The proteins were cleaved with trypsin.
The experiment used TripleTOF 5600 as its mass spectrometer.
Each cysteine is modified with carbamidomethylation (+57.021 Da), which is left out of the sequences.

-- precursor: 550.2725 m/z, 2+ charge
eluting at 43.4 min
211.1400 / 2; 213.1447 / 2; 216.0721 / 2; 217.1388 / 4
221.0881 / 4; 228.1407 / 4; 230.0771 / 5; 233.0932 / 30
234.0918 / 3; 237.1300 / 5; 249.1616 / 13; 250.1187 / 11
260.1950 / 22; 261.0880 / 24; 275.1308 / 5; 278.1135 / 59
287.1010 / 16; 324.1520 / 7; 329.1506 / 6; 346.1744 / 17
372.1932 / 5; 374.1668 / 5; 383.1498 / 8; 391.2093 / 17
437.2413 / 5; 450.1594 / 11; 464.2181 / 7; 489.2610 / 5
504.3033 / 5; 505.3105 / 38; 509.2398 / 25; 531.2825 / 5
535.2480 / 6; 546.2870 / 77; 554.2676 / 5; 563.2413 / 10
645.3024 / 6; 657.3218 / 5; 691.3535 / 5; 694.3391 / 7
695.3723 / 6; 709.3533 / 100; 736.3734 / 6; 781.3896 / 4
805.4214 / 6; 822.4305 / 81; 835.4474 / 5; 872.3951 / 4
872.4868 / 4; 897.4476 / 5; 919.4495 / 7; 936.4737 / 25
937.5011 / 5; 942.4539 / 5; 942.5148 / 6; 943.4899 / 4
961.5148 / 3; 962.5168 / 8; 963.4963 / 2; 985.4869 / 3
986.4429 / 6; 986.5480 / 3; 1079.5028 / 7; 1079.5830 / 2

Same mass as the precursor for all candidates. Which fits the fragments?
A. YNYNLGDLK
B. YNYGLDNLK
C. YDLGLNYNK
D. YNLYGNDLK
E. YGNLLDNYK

D. b and y ions that find a matching peak: 4 for A, 5 for B, 1 for C, 8 for D and 2 for E.

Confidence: very high, 99%
Explained peaks:
y2 260.1950
y4 489.2610
y5 546.2870
y6 709.3533
y7 822.4305
y8 936.4737
b2 278.1135
b4 554.2676
y6-H2O 691.3535
y6-H2O++ 346.1744
y7-NH3 805.4214
y8-NH3 919.4495
b2-NH3 261.0880
b3-NH3 374.1668
a2 250.1187
int(ND) 230.0771
int(YGND) 450.1594